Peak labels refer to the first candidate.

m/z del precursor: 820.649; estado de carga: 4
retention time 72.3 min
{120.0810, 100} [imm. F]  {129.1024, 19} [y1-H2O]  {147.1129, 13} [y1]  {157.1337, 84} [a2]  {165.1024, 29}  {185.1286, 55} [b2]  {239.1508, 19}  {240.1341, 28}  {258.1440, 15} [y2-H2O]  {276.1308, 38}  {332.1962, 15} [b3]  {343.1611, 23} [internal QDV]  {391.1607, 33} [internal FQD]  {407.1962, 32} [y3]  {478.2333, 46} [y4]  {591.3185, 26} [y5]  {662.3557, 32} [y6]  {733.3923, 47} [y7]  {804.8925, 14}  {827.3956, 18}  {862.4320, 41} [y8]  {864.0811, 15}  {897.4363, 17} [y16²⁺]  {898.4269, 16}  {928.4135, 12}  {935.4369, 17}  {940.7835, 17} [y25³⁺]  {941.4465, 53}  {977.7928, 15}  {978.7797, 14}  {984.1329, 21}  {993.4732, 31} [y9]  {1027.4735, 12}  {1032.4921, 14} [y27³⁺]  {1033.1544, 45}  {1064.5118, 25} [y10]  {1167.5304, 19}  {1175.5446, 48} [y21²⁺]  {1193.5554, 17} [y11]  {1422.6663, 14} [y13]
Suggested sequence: ALFQDVQKPSQDEWGKTQEAMEAALAMEK
Estimated confidence: very strong, 99%
Mods: none
Molecular formula: C142H223N37O48S2
Matched intensity: 67%
Cleavages seen: 16 of 28
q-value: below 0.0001
Stretches of unproven order: A1-L2, D5-K8, P9-E13, W14-K16, T17-Q18, M27-E28

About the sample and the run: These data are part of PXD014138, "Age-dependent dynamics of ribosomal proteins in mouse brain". organism=Mus musculus. The study examines how ribosomal protein composition changes with age in mouse brain tissues (cerebellum, hippocampus, cortex) compared with liver. Monosomes and polysomes were isolated at juvenile, young adult and mature adult ages and their proteins quantified by LC-MS/MS. Only one run is present, which appears to be a spectral library acquisition. Experimental condition: strain: CD-1 IGS. The protease used was trypsin. Acquisition was done on Orbitrap Fusion.